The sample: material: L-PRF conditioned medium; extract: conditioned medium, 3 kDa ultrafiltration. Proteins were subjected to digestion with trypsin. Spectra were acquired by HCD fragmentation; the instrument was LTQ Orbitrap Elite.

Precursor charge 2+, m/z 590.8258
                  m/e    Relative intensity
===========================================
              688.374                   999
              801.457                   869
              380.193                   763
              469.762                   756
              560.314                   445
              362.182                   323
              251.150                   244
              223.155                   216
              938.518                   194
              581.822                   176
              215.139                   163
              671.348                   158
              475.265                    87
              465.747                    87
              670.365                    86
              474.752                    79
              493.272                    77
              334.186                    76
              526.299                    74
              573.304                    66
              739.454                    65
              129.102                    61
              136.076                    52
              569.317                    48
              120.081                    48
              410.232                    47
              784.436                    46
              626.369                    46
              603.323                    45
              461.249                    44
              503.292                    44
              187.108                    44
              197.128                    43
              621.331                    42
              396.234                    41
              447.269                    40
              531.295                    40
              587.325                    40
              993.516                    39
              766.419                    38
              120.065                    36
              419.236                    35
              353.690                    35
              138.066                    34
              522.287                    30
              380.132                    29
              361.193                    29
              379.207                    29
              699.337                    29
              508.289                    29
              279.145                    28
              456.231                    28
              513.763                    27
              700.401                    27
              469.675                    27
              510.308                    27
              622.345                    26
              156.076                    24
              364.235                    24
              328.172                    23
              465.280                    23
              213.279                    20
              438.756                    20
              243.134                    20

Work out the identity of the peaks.
120.07: y1 +T, 503.29: y4 +NRL, 560.31: y5 +G, 688.37: y6 +Q, 801.46: y7 +I, 938.52: y8 +H, 469.76: y8 2+, 526.30: y9 2+ +L, 243.13: b2 +EL, 380.19: b3 +H, 493.27: b4 +I, 621.33: b5 +Q, 474.75: b8 2+ +GNR, 531.30: b9 2+ +L, 670.37: y6-H2O, 671.35: y6-NH3, 784.44: y7-NH3, 461.25: y8-NH3 2+, 362.18: b3-H2O, 475.27: b4-H2O, 603.32: b5-H2O, 465.75: b8-H2O 2+, 522.29: b9-H2O 2+, 215.14: a2, 465.28: a4, 581.82: parent-H2O 2+, 223.16: LH-CO internal, 251.15: LH internal, 328.17: GNR internal, 364.24: LHI internal, 379.21: HIQ internal, 456.23: QGNR internal

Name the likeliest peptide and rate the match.
#1 ELHIQGNRLT (0.99)

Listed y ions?
y1, y4, y5, y6, y7, y8 and y9.